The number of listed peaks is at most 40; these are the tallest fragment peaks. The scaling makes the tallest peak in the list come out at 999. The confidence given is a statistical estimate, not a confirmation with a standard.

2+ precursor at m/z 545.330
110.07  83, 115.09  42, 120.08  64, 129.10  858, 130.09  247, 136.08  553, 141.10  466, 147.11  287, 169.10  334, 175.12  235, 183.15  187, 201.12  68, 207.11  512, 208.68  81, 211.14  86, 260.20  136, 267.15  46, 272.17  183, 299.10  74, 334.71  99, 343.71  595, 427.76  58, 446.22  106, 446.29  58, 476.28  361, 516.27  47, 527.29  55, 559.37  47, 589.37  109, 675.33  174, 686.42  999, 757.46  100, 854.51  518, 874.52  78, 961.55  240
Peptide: KSSDILSVLK
Estimated probability: 0.90
Mods: none | Elemental formula: C48H88N12O16 | Theoretical neutral mass: 1088.6441 Da | Intensity explained: 24% | Backbone bonds with an ion: 6 of 9 | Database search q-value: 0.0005 | Residues the ladder does not order: S3-I5, S7-V8
Marked peaks: 129.10 y1-H2O, 130.09 y1-NH3, 147.11 y1, 260.20 y2, 446.29 y4, 559.37 y5, 874.52 y8, 961.55 y9

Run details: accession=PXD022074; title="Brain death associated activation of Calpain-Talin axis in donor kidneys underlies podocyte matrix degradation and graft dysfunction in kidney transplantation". Species sampled: Homo sapiens. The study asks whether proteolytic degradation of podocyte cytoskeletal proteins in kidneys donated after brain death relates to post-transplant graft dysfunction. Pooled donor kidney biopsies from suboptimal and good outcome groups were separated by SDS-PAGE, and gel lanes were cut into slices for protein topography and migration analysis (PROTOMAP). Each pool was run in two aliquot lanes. The sample: run type: fraction series; material: kidney cortex biopsy, pooled; fraction: gel slice 05. The sample was digested using trypsin. Analysis was carried out on Q Exactive HF.